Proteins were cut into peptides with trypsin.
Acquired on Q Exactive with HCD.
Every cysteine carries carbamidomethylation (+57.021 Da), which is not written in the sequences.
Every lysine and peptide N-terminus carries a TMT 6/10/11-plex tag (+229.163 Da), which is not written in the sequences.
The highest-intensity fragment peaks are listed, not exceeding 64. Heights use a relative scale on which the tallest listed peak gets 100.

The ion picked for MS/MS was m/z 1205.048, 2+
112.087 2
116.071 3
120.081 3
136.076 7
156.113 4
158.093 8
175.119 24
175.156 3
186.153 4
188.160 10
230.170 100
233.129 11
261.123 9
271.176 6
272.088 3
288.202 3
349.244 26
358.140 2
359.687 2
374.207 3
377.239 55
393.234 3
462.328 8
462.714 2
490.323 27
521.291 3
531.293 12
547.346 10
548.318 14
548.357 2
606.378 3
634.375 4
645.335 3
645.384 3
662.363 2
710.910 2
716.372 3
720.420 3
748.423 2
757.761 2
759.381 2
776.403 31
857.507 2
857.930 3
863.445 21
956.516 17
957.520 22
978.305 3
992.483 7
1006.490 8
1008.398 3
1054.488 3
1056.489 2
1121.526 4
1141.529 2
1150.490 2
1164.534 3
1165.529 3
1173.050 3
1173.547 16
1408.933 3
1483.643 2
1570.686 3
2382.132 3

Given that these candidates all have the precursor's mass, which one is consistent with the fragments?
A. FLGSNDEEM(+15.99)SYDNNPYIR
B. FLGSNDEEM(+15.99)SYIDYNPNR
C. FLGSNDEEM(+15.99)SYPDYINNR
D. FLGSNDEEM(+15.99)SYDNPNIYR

Which one? A, FLGSNDEEM(+15.99)SYDNNPYIR.

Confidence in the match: 99%
Interpreted peaks: intact tag = 230.170; b1 = 377.239; y6 = 776.403; b2 = 490.323; a1 = 349.244; y1 = 175.119; b6 = 863.445; y4 = 548.318; y4-NH3 = 531.293; int. PY-CO = 233.129; b3 = 547.346; int. PY = 261.123; y1-NH3 = 158.093; a2 = 462.328; Imm-Y = 136.076; b7 = 992.483; y2-NH3 = 271.176; b8 = 1121.526; b4 = 634.375; y5-NH3 = 645.335; a4 = 606.378; precursor-CH4SO^2 = 1173.050; y2 = 288.202; Imm-F = 120.081; a5 = 720.420; int. PYI = 374.207; y8 = 1054.488; b5 = 748.423; y5 = 662.363; Imm-R-NH3 = 112.087; y9 = 1141.529; y6-NH3 = 759.381